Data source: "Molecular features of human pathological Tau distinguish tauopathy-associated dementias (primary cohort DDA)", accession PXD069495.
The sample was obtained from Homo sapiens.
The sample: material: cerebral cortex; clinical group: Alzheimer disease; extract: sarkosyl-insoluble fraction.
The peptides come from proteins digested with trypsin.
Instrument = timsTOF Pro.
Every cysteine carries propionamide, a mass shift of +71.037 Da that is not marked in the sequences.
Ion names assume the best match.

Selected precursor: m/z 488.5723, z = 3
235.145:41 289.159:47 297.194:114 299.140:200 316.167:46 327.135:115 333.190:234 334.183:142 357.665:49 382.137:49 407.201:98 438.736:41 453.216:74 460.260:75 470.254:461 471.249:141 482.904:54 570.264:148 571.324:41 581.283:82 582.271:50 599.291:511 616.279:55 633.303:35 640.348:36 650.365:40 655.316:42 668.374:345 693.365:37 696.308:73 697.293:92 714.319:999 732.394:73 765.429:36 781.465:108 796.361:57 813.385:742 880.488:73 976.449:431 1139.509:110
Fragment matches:
mz,ion
333.190,y(3)
470.254,y(4)
599.291,y(5)
714.319,y(6)
357.665,y(6)^2
813.385,y(7)
407.201,y(7)^2
976.449,y(8)
1139.509,y(9)
570.264,y(9)^2
655.316,y(11)^2
316.167,y(3)-17
453.216,y(4)-17
581.283,y(5)-18
582.271,y(5)-17
696.308,y(6)-18
697.293,y(6)-17
796.361,y(7)-17
633.303,b(6)-18
482.904,prec-17^3
299.140,int YY-28
327.135,int YY
382.137,int DEH
693.365,int PGLYYV
Proposed peptide: GPGLYYVDEHGTR [0.99]
Mods: none | Precursor mass error: +7.5 ppm | Matched intensity: 77% | Bond coverage: 8 of 12 | Neutral mass: 1462.695 Da